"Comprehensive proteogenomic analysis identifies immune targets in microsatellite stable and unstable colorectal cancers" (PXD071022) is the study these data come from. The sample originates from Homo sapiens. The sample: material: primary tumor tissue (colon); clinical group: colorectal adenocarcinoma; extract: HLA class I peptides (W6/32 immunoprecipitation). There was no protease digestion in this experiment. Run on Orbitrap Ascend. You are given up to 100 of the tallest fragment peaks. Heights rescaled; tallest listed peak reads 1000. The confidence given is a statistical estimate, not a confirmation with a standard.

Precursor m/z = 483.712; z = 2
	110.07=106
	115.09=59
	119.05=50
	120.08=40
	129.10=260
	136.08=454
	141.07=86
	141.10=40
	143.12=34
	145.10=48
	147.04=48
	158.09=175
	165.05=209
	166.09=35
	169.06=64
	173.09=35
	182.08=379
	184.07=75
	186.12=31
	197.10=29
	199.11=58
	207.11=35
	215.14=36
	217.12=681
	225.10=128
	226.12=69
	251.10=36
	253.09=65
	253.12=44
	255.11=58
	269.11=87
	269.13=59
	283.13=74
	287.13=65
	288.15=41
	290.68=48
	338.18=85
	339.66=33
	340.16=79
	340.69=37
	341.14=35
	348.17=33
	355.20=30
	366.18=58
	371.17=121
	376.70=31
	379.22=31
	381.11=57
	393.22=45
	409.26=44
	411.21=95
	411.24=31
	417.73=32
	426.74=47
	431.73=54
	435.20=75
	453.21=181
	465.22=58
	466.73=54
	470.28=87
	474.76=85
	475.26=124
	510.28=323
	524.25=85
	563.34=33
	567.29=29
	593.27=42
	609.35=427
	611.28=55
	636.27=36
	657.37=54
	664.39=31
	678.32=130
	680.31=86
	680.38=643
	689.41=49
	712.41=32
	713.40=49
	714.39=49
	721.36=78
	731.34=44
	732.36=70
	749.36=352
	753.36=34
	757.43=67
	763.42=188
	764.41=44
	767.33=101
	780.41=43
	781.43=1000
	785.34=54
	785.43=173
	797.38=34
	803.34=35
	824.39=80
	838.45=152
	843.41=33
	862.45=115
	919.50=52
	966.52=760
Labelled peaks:
- 182.08: y1+
- 269.11: y2+
- 225.10: b2+
- 338.18: b3+
- 524.25: b5+
- 611.28: b6+
- 785.34: b8+
- 251.10: y2-H2O+
- 593.27: b6-H2O+
- 680.31: b7-H2O+
- 767.33: b8-H2O+
- 110.07: H immonium
- 136.08: Y immonium
Best candidate: SHLGESSSY - 99%
Calculated mass: 965.4090 Da | Intensity explained: 15% | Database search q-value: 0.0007 | Observed mass: 965.409 Da